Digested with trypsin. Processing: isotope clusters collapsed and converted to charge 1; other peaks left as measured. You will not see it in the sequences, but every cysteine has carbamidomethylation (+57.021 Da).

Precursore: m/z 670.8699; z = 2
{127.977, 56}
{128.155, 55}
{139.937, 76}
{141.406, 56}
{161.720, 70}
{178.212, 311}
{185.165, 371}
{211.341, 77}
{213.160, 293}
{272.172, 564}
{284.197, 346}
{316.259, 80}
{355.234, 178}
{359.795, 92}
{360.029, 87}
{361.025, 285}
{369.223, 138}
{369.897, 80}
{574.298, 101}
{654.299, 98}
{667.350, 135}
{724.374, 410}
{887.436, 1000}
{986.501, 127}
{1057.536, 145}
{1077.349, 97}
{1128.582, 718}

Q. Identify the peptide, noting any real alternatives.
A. {"VLAAVYGPHQASK": "99%"}

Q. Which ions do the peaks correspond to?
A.
m/z 185.17: a2
m/z 213.16: b2
m/z 284.20: b3
m/z 355.23: b4
m/z 667.35: y6
m/z 724.37: y7
m/z 887.44: y8
m/z 986.50: y9
m/z 1057.54: y10
m/z 1128.58: y11

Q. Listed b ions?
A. b2, b3 and b4.

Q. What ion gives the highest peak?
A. The ion y8 gives the peak at m/z 887.436; it corresponds to the last 8 residues (YGPHQASK), charge 1+.

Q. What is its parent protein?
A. Putative exosome complex component RRP41 (LOC113506358, A0A7E5WW03, Trichoplusia ni), residues 48 to 60.

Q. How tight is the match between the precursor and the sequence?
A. Calculated m/z: 670.8697; error: +0.3 ppm.